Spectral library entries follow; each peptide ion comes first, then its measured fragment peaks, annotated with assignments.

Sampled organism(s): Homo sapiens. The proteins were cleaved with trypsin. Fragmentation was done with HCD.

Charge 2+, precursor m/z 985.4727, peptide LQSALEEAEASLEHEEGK
131.118	0.376
204.135	0.260 = y2
214.155	0.071 = a2
216.098	0.085 = int(QS)
225.123	0.247 = b2-NH3
242.150	1.000 = b2
243.134	0.077 = int(LE)
272.160	0.268 = int(SAL)
287.136	0.071 = int(QSA)
311.172	0.197 = b3-H2O
315.168	0.092 = y3-H2O
329.182	0.368 = b3
333.177	0.176 = y3
355.194	0.082
365.181	0.119
382.209	0.462 = b4-H2O
383.192	0.246 = b4-NH3
385.246	0.110
400.219	0.370 = b4
401.208	0.135
444.210	0.072 = y4-H2O
462.220	0.247 = y4
485.310	0.167 = a5
495.298	0.082 = b5-H2O
511.254	0.077
512.240	0.138
513.308	0.152 = b5
514.294	0.106
529.261	0.138
530.250	0.114
599.280	0.588 = y5
624.338	0.089 = b6-H2O
642.349	0.142 = b6
728.323	0.362 = y6
771.387	0.109 = b7
785.866	0.115 = y14(2+)
821.384	0.101 = y15(2+)
821.889	0.127 = y15(2+) M+1
841.406	0.262 = y7
855.893	0.075 = y16-H2O(2+)
864.902	0.494 = y16(2+)
920.426	0.152 = y17-NH3(2+)
928.438	0.635 = y8
928.922	0.080 = y17(2+)
967.958	0.135
971.476	0.091 = b9
976.471	0.264 = prec-H2O(2+)
996.429	0.074
999.476	0.681 = y9
1110.517	0.094 = y10-H2O
1128.519	0.588 = y10
1199.554	0.762 = y11
1310.590	0.145 = y12-H2O
1311.574	0.109 = y12-NH3
1328.600	0.660 = y12
1330.578	0.101
1439.632	0.174 = y13-H2O
1457.642	0.828 = y13
1459.620	0.147
1570.729	0.370 = y14
1637.750	0.072
1641.775	0.161 = y15
1728.796	0.496 = y16
1730.773	0.121
Confidence: very high

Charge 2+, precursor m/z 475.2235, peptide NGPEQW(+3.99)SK
104.053	0.101
110.072	0.257
119.082	0.428
127.050	0.115
127.087	0.193
129.103	0.289 = y1-H2O
130.087	0.158 = y1-NH3
136.076	0.074
144.077	0.136 = a2
146.060	0.293
147.113	0.301 = y1
155.082	0.171
156.077	0.074
172.073	0.146 = b2
173.129	0.149
174.055	0.486
175.090	0.066
175.118	0.069
181.061	0.089
185.092	0.077
187.108	0.442
191.082	0.100
199.072	0.375
207.077	0.081
224.103	0.220
225.098	0.135
234.145	0.261 = y2
243.076	0.067
252.099	0.074 = b3-NH3
256.129	0.104
262.140	0.097
266.161	0.091
274.141	0.076
275.143	0.101
284.172	0.157
292.130	0.244
360.180	0.083
371.206	0.246
380.167	0.072
380.686	0.100 = y6-H2O(2+)
389.690	0.533 = y6(2+)
406.711	0.099
418.200	0.079 = y7(2+)
424.220	0.134 = y3
465.746	0.105
470.270	0.206
505.273	0.118
510.269	0.066
535.253	0.126 = y4-NH3
552.278	0.159 = y4
569.339	0.099
570.345	0.142
634.320	0.171
639.366	0.110
656.375	0.445
657.377	1.000
663.308	0.205 = y5-H2O
681.320	0.253 = y5
747.396	0.092
778.375	0.238 = y6
795.428	0.110
817.401	0.086
835.400	0.114 = y7
845.381	0.242
Confidence: high